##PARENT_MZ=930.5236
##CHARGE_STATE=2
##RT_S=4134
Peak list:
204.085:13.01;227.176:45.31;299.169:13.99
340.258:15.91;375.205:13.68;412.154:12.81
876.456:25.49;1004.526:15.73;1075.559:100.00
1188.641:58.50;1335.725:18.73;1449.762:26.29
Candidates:
  ILLANFLAQTEALMVGR, confident, 99%
Elemental formula: C84H142N22O23S
Error: -0.7 ppm
Matched intensity: 93%
Measured neutral mass: 1859.033 Da
Residues the ladder does not order: T10-R17
Peaks accounted for:
227.176 → b2+
299.169 → LAN internal
340.258 → b3+
375.205 → NFL internal
876.456 → y8+
1004.526 → y9+
1075.559 → y10+
1188.641 → y11+
1335.725 → y12+
1449.762 → y13+

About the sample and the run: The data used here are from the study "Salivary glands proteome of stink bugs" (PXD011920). Digestion: trypsin. Instrument for these spectra: Q Exactive Plus.